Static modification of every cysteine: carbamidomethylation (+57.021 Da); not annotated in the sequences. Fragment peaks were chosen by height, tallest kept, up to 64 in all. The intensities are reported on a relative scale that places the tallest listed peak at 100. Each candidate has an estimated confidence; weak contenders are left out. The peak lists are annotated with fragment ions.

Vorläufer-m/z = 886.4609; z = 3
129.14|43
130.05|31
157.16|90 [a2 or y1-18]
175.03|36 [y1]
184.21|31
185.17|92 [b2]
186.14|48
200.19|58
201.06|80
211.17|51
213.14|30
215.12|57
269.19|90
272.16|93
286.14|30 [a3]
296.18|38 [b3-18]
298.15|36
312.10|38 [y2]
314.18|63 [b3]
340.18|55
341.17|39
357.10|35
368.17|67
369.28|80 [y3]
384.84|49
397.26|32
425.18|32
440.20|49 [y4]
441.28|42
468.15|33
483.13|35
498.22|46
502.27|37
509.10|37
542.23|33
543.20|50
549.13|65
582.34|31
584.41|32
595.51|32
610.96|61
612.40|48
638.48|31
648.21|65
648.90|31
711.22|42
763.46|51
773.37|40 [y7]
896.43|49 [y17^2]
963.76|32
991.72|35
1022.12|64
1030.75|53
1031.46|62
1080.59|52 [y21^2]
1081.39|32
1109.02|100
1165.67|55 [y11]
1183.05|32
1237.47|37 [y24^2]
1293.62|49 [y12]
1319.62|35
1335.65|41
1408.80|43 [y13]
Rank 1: LAEALTPGNVVLADQGTSFYGLAGHR - 0.99
Chemical formula: C118H185N33O37 | Precursor mass error: -0.0 ppm | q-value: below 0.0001 | Measured neutral mass: 2656.361 Da | Residues whose order the peaks leave open: L1-A2, A4-L5, T6-N9, V10-A13, G16-F19, Y20-L22

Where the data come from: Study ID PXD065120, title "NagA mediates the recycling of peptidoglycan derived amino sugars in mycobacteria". The biological source of the sample is Mycolicibacterium smegmatis. Whole-cell proteomics of Mycobacterium smegmatis wild type and a nagA deletion mutant grown in 7H9 medium to mid-exponential phase. The study asks how loss of the GlcNAc-6-P deacetylase NagA changes cell wall related protein abundance. Digestion of the proteins employed trypsin. Source instrument: Orbitrap Fusion. MS2 resolution: low (0.5 m/z tolerance).